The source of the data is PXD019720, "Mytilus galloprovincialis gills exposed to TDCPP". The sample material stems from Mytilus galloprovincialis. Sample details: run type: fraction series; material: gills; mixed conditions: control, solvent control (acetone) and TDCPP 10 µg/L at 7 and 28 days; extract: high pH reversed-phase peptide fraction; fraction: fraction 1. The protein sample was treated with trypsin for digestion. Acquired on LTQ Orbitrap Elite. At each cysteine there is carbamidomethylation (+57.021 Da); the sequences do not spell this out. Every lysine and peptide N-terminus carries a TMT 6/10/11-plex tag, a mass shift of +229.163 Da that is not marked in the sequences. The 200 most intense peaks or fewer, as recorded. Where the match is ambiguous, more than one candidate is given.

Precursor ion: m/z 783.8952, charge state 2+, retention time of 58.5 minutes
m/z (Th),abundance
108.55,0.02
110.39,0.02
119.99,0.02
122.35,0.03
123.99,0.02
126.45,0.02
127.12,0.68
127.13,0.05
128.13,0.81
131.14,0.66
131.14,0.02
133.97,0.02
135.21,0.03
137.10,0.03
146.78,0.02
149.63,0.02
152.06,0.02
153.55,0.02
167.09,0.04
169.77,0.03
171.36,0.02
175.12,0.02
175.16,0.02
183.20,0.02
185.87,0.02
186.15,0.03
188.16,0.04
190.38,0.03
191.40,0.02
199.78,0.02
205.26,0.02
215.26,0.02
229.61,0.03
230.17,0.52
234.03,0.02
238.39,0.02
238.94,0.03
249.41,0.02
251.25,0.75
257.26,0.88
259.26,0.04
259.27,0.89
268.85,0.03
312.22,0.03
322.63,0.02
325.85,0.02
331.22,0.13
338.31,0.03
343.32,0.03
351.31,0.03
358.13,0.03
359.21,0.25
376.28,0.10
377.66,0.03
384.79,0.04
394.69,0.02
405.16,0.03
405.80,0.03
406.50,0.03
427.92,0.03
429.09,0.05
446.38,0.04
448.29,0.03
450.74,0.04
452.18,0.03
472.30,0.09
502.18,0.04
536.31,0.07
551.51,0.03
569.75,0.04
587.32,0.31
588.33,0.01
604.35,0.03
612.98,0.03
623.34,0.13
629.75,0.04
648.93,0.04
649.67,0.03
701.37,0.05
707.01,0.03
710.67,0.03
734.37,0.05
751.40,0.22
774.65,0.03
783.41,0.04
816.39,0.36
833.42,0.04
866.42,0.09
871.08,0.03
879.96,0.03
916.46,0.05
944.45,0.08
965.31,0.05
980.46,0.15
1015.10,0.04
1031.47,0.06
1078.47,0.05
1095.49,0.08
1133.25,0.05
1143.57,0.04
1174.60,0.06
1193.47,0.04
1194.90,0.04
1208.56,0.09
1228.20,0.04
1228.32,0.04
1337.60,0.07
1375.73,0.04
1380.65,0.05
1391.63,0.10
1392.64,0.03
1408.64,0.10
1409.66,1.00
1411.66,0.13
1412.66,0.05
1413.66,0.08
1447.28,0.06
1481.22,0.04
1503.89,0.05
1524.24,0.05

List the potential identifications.
1. EIDNDQSCK (0.99)

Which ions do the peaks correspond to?
- tag reporter, 127.12
- tag reporter, 127.13
- tag reporter, 128.13
- tag reporter, 131.14
- tag reporter, 131.14
- tag ion, 230.17
- a1, 331.22
- int. NDQ, 358.13
- b1, 359.21
- y1, 376.28
- b2, 472.30
- y2, 536.31
- b3, 587.32
- b3 iso1, 588.33
- y3, 623.34
- b4, 701.37
- y4-NH3, 734.37
- y4, 751.40
- b5, 816.39
- y5, 866.42
- a6, 916.46
- b6, 944.45
- y6, 980.46
- b7, 1031.47
- y7-NH3, 1078.47
- y7, 1095.49
- y8, 1208.56

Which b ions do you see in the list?
b1, b2, b3, b4, b5, b6 and b7.